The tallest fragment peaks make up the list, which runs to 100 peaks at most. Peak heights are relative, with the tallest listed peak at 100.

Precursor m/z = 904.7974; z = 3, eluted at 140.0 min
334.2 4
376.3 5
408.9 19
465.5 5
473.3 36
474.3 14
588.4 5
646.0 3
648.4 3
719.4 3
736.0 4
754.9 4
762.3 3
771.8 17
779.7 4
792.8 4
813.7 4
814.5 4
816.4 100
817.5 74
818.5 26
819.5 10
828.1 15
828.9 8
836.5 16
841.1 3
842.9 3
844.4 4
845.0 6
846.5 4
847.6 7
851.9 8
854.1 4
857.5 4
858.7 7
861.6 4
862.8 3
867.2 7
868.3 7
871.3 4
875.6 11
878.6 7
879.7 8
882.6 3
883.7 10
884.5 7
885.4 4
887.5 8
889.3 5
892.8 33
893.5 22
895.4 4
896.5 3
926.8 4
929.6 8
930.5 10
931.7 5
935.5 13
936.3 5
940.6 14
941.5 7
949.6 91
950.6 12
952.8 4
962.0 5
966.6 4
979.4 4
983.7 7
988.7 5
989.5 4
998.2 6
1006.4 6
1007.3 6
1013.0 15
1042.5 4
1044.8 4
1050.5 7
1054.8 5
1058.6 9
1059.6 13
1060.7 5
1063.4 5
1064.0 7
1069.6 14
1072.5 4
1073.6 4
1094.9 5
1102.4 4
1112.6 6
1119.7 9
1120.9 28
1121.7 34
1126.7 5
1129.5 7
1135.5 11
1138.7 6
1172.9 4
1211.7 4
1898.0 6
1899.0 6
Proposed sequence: IREYFGEFGEIEAIELPMDPK[+229.1629], probability 0.99
PTMs: a TMT 6/10/11-plex tag on K21
Mass error: -0.6 ppm
Species: Homo sapiens
Measured neutral mass: 2711.370 Da
Order not shown by the fragments: I1-E7, G9-E12
Fragment ions: 376.3 [y1], 473.3 [y2], 588.4 [y3], 719.4 [y4], 816.4 [y5], 408.9 [y5^2+], 929.6 [y6], 1058.6 [y7], 895.4 [b7], 1042.5 [b8], 736.0 [b12^2+], 771.8 [b13^2+], 828.1 [b14^2+], 892.8 [b15^2+], 1120.9 [b19^2+], 883.7 [b15-H2O^2+], 474.3 [y2 13C]

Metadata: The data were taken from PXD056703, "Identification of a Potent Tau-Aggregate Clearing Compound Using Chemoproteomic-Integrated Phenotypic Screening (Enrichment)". The sample originates from Homo sapiens. Chemoproteomic target identification for a tau-aggregate clearing compound: SH-SY5Y cells were treated with photoaffinity/alkyne probe compounds with or without excess competitor compound, and probe-labelled proteins were enriched and quantified by TMT multiplexing. The study aims to find the protein targets (e.g. ER thioredoxin-domain proteins) that mediate tau aggregate clearance. The enzyme used for digestion was trypsin. The peptide ions were fragmented by CID; the mass spectrometer was Orbitrap Fusion Lumos. Fragments were measured at unit resolution, so match them within 0.5 m/z.